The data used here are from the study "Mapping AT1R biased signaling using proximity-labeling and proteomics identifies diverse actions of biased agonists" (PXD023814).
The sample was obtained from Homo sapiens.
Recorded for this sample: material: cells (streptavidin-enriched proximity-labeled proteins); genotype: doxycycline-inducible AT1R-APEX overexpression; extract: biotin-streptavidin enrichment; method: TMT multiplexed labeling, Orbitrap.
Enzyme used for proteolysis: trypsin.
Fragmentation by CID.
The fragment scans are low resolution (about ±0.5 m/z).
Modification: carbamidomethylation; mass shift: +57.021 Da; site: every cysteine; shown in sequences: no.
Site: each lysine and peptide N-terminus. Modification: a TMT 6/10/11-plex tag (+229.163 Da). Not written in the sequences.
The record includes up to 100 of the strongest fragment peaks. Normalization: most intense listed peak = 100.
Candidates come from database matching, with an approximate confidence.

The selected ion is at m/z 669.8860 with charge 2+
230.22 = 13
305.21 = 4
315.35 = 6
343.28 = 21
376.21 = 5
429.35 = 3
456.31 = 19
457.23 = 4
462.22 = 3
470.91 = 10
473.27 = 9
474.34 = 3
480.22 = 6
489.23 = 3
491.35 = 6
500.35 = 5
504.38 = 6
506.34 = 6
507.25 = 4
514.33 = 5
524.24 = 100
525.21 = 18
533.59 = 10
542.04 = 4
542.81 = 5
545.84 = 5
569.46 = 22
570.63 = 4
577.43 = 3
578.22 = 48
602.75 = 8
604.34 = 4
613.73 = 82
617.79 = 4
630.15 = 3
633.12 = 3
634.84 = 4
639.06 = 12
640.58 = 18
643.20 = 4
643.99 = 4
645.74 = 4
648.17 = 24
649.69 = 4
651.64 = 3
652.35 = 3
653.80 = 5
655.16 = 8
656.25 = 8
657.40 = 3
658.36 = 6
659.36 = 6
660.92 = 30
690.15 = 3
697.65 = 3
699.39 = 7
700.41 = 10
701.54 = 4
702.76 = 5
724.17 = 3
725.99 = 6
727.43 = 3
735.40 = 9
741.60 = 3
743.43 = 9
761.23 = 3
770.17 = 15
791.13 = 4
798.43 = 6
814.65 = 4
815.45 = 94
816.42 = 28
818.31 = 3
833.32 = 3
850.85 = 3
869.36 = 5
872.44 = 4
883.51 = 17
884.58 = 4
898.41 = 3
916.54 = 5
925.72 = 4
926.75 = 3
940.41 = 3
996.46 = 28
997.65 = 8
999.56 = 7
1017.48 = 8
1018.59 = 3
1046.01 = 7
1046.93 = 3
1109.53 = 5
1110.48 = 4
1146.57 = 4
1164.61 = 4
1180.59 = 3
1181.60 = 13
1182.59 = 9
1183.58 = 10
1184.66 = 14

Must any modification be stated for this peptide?
The answer is no.

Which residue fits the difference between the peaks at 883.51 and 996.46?
They sit 112.95 apart, and that matches leucine or isoleucine (L/I) (residue mass 113.08).

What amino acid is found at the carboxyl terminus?
R (arginine).

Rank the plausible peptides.
LLLMDTTFR
Probability: 0.99
Not ruled out: none found

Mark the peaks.
524.24 y4, 815.45 b5, 660.92 precursor-18^2+, 996.46 y8, 816.42 b5 isotope, 569.46 b3, 343.28 b1, 456.31 b2, 525.21 y4 isotope, 883.51 y7, 700.41 b4, 997.65 y8 isotope, 1017.48 b7, 999.56 b7-18, 916.54 b6, 701.54 b4 isotope, 1146.57 b8-18, 457.23 b2 isotope, 570.63 b3 isotope, 1164.61 b8, 884.58 y7 isotope, 1018.59 b7 isotope, 898.41 b6-18

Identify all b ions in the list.
b1, b2, b3, b4, b5, b6, b7 and b8.

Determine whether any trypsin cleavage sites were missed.
Missed sites: 0.

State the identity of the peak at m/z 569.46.
The m/z 569.46 peak is b3, meaning the first 3 residues (LLL), charge 1+.